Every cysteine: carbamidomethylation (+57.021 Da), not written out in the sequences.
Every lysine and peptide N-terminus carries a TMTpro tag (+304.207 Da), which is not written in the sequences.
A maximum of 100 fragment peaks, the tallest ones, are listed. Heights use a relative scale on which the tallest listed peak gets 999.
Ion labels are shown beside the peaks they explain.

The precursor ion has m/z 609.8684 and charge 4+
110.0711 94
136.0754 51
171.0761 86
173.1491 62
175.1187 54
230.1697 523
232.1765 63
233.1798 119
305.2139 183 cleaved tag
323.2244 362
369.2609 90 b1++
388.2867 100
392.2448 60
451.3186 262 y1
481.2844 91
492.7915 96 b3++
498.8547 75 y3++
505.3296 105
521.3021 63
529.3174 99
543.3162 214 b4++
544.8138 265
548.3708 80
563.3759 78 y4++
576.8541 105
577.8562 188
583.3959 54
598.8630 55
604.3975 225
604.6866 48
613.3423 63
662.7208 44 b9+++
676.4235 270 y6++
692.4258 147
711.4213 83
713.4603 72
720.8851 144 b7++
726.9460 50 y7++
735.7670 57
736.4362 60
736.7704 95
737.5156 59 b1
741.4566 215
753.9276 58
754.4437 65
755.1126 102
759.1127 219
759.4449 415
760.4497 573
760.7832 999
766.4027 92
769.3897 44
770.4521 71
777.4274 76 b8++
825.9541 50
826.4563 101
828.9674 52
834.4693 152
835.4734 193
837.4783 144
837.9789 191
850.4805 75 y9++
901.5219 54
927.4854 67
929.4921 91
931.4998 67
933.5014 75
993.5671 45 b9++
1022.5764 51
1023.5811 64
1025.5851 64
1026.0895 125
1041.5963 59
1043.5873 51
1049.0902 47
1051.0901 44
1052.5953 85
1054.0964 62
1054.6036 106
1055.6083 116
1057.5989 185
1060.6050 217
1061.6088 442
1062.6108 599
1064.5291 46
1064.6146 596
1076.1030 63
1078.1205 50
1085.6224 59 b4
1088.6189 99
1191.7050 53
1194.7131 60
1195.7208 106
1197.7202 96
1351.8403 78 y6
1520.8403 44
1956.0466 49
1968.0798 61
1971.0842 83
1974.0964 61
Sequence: KCSTPEEIKK
Est. probability: 90%
Modifications: only the fixed ones; Precursor error: -4.9 ppm; Intensity explained: 14%; Bond coverage: 7 of 9; Precursor neutral mass: 2435.444 Da; Order not shown by the fragments: C2-S3, P5-E6

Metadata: Species sampled: Homo sapiens. The sample was digested using trypsin. Fragment spectra were generated by HCD and measured on Orbitrap Exploris 480.